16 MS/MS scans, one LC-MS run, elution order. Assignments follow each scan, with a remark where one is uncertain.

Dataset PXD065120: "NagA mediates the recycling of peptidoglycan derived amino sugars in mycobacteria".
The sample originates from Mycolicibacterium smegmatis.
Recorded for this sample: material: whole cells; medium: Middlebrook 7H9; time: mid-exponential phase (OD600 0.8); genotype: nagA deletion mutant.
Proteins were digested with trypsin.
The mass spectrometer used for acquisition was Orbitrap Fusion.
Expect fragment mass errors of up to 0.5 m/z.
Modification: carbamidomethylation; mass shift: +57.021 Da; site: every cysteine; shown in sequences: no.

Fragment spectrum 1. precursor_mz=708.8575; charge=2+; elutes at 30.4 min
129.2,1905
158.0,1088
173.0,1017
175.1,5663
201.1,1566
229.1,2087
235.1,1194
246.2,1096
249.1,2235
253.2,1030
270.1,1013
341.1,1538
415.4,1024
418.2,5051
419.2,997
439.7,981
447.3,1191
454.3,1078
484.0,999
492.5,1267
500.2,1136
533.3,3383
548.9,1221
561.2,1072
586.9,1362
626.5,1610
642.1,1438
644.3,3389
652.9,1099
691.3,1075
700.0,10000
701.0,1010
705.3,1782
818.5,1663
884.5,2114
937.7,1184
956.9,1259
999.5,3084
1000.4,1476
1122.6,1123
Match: EALRELGDDATAR [confident]
Interpreted peaks: 158.0 (y1-NH3) | 173.0 (a2) | 175.1 (y1) | 201.1 (b2) | 229.1 (y2-NH3) | 246.2 (y2) | 418.2 (y4) | 419.2 (y4 iso1) | 533.3 (y5) | 644.3 (y12^2+) | 700.0 (precursor-H2O^2+) | 705.3 (y7) | 818.5 (y8) | 884.5 (b8) | 999.5 (b9) | 1000.4 (b9 iso1)

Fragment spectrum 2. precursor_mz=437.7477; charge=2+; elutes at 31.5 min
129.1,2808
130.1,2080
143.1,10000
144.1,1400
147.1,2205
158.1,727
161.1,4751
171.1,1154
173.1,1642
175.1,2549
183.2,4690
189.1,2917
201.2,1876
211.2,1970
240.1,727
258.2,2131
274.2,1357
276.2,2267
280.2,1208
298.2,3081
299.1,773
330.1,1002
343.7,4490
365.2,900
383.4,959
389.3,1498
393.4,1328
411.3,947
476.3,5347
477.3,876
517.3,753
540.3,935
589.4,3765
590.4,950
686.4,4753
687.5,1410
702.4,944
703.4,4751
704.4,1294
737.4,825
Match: STPLSLEK [confident]
Interpreted peaks: 129.1 (y1-H2O) | 147.1 (y1) | 161.1 (a2) | 171.1 (b2-H2O) | 189.1 (b2) | 258.2 (a3 or y2-H2O) | 276.2 (y2) | 343.7 (y6^2+) | 389.3 (y3) | 476.3 (y4) | 477.3 (y4 iso1) | 589.4 (y5) | 590.4 (y5 iso1) | 686.4 (y6) | 687.5 (y6 iso1)

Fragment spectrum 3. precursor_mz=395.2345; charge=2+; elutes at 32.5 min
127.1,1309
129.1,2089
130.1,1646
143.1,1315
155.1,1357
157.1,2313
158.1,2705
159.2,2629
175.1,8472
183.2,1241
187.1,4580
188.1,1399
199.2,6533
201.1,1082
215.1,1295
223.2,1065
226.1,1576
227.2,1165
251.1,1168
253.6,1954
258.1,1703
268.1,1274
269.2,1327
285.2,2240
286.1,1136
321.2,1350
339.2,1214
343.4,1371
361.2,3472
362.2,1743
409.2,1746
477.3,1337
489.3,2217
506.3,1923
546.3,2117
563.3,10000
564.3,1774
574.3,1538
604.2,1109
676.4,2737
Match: LLGPAYR [confident]
Interpreted peaks: 157.1 (y1-H2O) | 158.1 (y1-NH3) | 175.1 (y1) | 199.2 (a2) | 227.2 (b2) | 253.6 (y4^2+) | 321.2 (y2-NH3) | 409.2 (y3) | 489.3 (y4-NH3) | 506.3 (y4) | 563.3 (y5) | 564.3 (y5 iso1) | 676.4 (y6)

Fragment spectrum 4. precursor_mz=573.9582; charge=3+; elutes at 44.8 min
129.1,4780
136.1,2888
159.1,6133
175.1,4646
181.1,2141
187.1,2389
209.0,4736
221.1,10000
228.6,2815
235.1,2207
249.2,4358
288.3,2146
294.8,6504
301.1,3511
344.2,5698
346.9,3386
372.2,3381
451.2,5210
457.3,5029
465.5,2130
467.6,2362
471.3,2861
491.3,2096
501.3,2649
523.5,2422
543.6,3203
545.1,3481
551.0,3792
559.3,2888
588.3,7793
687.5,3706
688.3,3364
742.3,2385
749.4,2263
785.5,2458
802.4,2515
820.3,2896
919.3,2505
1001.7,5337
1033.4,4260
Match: TFAHYVAQDVHYLR [confident]
Interpreted peaks: 136.1 (imm(Y)) | 175.1 (y1) | 221.1 (a2) | 249.2 (b2) | 288.3 (y2) | 294.8 (y4^2+) | 344.2 (y5^2+) | 451.2 (y3) | 457.3 (b4) | 465.5 (y7^2+) | 467.6 (y11^3+) | 491.3 (y12^3+) | 501.3 (y8^2+) | 551.0 (y9^2+) | 588.3 (y4) | 687.5 (y5) | 785.5 (y6-NH3) | 802.4 (y6) | 1001.7 (y8) | 1033.4 (b9)

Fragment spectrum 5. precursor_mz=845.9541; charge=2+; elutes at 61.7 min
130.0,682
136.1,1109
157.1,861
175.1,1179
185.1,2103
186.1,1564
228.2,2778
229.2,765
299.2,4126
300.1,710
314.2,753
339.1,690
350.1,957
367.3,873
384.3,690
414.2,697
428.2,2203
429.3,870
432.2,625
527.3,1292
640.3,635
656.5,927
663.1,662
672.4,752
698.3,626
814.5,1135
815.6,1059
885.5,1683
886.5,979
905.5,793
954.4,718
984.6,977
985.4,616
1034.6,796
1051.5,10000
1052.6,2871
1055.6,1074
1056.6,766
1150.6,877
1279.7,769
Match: INAIEVPPNAGPELEK [confident]
Interpreted peaks: 130.0 (y1-NH3) | 228.2 (b2) | 299.2 (b3) | 384.3 (a4) | 672.4 (y6) | 954.4 (y9) | 1034.6 (y10-NH3) | 1051.5 (y10) | 1052.6 (y10 iso1) | 1150.6 (y11) | 1279.7 (y12)

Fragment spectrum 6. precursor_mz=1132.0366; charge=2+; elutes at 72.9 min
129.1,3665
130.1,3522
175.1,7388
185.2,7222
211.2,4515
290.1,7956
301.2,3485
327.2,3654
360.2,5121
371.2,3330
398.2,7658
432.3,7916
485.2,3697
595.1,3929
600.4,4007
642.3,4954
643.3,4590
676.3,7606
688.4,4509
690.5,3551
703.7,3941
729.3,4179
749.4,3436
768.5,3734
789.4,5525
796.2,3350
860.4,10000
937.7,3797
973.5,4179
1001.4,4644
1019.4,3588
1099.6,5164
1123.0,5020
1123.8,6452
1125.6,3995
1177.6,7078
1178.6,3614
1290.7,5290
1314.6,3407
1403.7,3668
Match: MEHYDLAIIGTGSGNSIVDDR [fairly confident]
Interpreted peaks: 175.1 (y1) | 290.1 (y2) | 398.2 (b3) | 676.3 (b5) | 789.4 (b6) | 860.4 (b7) | 973.5 (b8) | 1019.4 (y10) | 1123.0 (precursor-H2O^2+) | 1177.6 (y12) | 1178.6 (y12 iso1) | 1290.7 (y13) | 1403.7 (y14)

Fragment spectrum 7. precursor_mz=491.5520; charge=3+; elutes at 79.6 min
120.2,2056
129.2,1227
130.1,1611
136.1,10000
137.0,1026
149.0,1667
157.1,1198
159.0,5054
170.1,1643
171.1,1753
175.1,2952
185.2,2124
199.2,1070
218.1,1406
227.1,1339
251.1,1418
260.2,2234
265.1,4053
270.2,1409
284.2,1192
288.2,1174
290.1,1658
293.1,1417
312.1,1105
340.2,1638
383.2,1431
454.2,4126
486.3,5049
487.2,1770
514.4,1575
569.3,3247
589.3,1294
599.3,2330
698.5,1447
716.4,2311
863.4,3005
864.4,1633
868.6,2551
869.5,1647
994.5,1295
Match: YEWMFFDAAHR [confident]
Interpreted peaks: 120.2 (imm(F)) | 136.1 (imm(Y)) | 157.1 (y1-H2O) | 159.0 (imm(W)) | 175.1 (y1) | 265.1 (a2) | 293.1 (b2) | 312.1 (y2) | 383.2 (y3) | 454.2 (y4) | 569.3 (y5) | 716.4 (y6) | 863.4 (y7) | 864.4 (y7 iso1) | 994.5 (y8)

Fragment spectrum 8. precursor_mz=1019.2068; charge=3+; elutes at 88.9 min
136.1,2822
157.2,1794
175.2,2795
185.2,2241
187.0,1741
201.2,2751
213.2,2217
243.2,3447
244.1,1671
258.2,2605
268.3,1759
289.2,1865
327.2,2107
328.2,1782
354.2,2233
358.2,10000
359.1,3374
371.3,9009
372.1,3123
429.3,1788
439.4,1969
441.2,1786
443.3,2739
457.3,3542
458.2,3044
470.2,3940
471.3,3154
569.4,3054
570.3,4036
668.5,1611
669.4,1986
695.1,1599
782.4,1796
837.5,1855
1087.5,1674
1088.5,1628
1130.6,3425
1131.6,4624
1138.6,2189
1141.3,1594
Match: IEDIVIVTEDGAQSVNNQPHDLVVVPVR [fairly confident]
Interpreted peaks: 175.2 (y1) | 243.2 (b2) | 354.2 (y3-NH3) | 358.2 (b3) | 359.1 (b3 iso1) | 371.3 (y3) | 372.1 (y3 iso1) | 443.3 (a4) | 470.2 (y4) | 569.4 (y5) | 570.3 (b5) | 668.5 (y6) | 782.4 (b7) | 1087.5 (y20^2+) | 1130.6 (y10)

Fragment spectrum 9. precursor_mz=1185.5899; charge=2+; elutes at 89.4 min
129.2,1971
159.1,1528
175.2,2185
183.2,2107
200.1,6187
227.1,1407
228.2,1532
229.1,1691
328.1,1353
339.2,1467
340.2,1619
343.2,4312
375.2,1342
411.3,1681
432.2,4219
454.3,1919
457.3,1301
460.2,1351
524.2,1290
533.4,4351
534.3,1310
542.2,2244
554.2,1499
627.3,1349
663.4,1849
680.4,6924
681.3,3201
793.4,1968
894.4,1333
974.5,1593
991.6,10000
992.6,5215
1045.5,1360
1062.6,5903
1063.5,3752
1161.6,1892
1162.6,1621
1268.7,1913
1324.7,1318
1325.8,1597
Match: AQLGGDLNGGYYVAPTIFTGNNK [confident]
Interpreted peaks: 129.2 (y1-H2O) | 183.2 (b2-NH3) | 200.1 (b2) | 375.2 (y3) | 432.2 (y4) | 524.2 (b6-H2O) | 533.4 (y5) | 534.3 (y5 iso1) | 542.2 (b6) | 627.3 (a7) | 680.4 (y6) | 681.3 (y6 iso1) | 793.4 (y7) | 894.4 (y8) | 974.5 (y9-NH3) | 991.6 (y9) | 992.6 (y9 iso1) | 1045.5 (y10-NH3) | 1062.6 (y10) | 1063.5 (y10 iso1) | 1161.6 (y11) | 1162.6 (y11 iso1) | 1324.7 (y12)

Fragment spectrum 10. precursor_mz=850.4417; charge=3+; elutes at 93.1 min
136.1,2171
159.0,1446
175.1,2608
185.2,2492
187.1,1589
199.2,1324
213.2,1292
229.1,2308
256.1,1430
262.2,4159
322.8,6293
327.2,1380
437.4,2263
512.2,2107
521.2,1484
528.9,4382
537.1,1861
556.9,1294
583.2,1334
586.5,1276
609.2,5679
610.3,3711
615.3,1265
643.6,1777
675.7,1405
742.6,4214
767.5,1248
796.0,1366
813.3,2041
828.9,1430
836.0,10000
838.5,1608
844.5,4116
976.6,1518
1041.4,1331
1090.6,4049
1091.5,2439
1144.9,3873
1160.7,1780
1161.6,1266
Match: TPGGLVRPDALWDDLLADRPESR [fairly confident]
Interpreted peaks: 159.0 (imm(W)) | 175.1 (y1) | 199.2 (b2) | 256.1 (b3) | 262.2 (y2) | 322.8 (y5^2+) | 528.9 (y9^2+) | 586.5 (y10^2+) | 643.6 (y11^2+) | 675.7 (y17^3+) | 813.3 (y7-NH3) | 828.9 (y14^2+) | 844.5 (precursor-H2O^3+) | 1144.9 (b21^2+)

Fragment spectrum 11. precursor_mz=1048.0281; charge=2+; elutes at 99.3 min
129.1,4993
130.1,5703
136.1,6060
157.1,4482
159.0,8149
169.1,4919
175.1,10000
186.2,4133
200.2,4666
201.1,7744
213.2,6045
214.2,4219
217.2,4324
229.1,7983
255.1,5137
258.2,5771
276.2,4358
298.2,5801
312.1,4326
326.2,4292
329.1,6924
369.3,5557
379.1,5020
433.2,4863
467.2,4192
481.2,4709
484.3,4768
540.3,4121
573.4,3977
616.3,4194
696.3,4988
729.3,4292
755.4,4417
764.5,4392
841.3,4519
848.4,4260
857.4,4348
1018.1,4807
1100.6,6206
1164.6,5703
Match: EGAAIGTAGFTAAMSVEAITAR [tentative]
Interpreted peaks: 157.1 (y1-H2O) | 159.0 (a2) | 169.1 (b2-H2O) | 175.1 (y1) | 258.2 (b3) | 329.1 (b4) | 481.2 (b6-H2O) | 857.4 (b10-H2O)

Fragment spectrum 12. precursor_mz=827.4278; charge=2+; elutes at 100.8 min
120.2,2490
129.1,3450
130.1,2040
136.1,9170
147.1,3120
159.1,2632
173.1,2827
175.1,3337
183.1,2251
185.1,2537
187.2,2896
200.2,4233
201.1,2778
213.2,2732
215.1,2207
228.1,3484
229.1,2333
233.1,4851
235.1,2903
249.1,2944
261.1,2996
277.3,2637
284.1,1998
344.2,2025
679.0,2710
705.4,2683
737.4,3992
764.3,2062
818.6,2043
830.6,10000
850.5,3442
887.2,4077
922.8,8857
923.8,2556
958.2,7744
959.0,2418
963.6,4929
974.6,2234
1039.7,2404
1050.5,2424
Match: FEADEVLLTVQFSR [fairly confident]
Interpreted peaks: 175.1 (y1) | 249.1 (a2) | 277.3 (b2) | 737.4 (y6) | 818.6 (precursor-H2O^2+) | 850.5 (y7) | 963.6 (y8)

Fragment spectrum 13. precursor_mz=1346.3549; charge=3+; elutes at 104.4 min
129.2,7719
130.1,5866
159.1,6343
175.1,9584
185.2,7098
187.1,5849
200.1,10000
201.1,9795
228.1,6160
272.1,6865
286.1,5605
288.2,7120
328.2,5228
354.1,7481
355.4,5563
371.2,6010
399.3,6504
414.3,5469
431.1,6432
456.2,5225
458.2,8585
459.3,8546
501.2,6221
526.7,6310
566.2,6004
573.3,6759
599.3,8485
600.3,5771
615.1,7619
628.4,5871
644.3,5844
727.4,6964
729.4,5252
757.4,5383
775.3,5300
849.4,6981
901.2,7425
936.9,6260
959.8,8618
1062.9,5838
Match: EALGVEVLSHVISIGASKPYDGPAPQFSDLSAIDDSPVR [tentative]
Interpreted peaks: 175.1 (y1) | 286.1 (a3) | 371.2 (y3 or b4) | 458.2 (y4) | 573.3 (y5) | 599.3 (b6)

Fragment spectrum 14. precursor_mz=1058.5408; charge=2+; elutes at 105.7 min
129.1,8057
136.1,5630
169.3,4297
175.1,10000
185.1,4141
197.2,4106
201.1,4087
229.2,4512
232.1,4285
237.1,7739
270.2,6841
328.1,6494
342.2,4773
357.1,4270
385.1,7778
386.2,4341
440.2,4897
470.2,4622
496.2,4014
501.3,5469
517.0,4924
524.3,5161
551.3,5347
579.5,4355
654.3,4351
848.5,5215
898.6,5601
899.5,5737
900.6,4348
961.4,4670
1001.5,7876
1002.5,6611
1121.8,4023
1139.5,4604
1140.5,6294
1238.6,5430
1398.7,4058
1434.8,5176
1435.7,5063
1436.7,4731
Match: LAGPDDLPVVTMAFESGAIGR [fairly confident]
Interpreted peaks: 175.1 (y1) | 185.1 (b2) | 232.1 (y2) | 551.3 (b6-H2O) | 1139.5 (y11) | 1238.6 (y12) | 1434.8 (y14) | 1435.7 (y14 iso1)

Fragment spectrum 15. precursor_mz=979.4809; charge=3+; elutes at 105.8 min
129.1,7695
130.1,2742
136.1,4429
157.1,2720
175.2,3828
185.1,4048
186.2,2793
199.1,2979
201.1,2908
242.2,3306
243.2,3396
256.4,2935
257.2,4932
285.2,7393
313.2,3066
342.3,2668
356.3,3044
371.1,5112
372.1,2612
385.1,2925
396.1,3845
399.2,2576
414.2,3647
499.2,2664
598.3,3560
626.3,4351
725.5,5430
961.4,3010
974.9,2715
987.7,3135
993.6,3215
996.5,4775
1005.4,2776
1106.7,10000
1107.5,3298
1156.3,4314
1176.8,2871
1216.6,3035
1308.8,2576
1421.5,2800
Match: HFELVVPSDAVAHIDAELGDAALEMMR [fairly confident]
Interpreted peaks: 157.1 (y1-H2O) | 175.2 (y1) | 257.2 (a2) | 285.2 (b2) | 396.1 (b3-H2O) | 414.2 (b3) | 598.3 (b11^2+ or a5) | 626.3 (b5) | 725.5 (b6) | 993.6 (y9) | 1005.4 (y19-H2O^2+) | 1106.7 (y10 or y21^2+) | 1156.3 (y22^2+) | 1176.8 (b11-H2O or b23-H2O^2+) | 1421.5 (y13)

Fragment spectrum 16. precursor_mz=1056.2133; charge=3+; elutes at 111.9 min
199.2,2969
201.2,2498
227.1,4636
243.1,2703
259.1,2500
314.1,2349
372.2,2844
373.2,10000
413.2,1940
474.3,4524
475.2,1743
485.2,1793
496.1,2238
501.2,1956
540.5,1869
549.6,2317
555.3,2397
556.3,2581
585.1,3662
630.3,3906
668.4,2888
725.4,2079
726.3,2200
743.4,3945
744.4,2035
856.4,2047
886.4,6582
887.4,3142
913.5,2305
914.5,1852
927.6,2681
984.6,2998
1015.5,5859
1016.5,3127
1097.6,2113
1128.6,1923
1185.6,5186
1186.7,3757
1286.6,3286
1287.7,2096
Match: AATQEEIIAGLAEIIEEVTGIEPSEVTPEK [confident]
Interpreted peaks: 259.1 (y2-NH3) | 372.2 (b4) | 373.2 (y3) | 474.3 (y4) | 475.2 (y4 iso1) | 501.2 (b5) | 555.3 (y5-H2O) | 556.3 (y5-NH3) | 630.3 (b6) | 725.4 (b7-H2O) | 726.3 (b7-NH3) | 743.4 (b7) | 744.4 (b7 iso1) | 856.4 (b8) | 886.4 (y8) | 887.4 (y8 iso1) | 927.6 (b9) | 984.6 (b10) | 1015.5 (y9) | 1016.5 (y9 iso1) | 1097.6 (b11) | 1128.6 (y10) | 1185.6 (y11) | 1186.7 (y11 iso1) | 1286.6 (y12) | 1287.7 (y12 iso1)